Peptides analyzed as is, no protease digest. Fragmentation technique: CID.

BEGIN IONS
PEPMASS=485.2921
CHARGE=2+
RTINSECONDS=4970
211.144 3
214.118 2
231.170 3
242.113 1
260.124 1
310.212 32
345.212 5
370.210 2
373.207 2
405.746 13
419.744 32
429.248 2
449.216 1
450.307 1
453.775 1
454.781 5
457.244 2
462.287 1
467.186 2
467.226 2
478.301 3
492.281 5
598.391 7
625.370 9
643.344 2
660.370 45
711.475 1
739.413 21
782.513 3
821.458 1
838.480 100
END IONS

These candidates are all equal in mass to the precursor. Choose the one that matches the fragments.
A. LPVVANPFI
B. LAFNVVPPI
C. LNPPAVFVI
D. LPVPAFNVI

Choice D, LPVPAFNVI. Matched b and y ion counts: 4 for A, 1 for B, 3 for C and 10 for D.

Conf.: 98%
Interpreted peaks: {"b2": 211.14, "int(NV)": 214.12, "y2": 231.17, "b3": 310.21, "y3": 345.21, "a5": 450.31, "b5": 478.30, "y4": 492.28, "b6": 625.37, "y6-NH3": 643.34, "y6": 660.37, "b7": 739.41, "b8-NH3": 821.46, "b8": 838.48}